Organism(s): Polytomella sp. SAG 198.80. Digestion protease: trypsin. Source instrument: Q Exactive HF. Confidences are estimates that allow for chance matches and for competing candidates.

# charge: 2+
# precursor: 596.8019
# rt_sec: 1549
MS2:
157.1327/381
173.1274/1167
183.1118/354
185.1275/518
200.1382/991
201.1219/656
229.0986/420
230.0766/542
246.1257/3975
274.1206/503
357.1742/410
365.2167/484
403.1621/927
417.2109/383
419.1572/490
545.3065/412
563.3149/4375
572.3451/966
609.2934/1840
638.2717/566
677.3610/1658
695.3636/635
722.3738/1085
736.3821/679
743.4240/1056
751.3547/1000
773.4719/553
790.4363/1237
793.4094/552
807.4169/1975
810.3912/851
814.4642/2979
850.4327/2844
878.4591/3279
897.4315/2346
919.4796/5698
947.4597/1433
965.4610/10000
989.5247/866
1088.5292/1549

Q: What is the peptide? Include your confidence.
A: C[+57.0215]IELNPTFAK (almost certain, 99%)

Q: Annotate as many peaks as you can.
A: y3+ +FAK 365.2167 | y5+ +PT 563.3149 | y6+ +N 677.3610 | y7+ +L 790.4363 | y8+ +E 919.4796 | b2+ +C[+57.0215]I 274.1206 | b3+ +E 403.1621 | y2-H2O+ 200.1382 | y2-NH3+ 201.1219 | y5-H2O+ 545.3065 | a2+ 246.1257 | internal ELN 357.1742 | internal PTFA 417.2109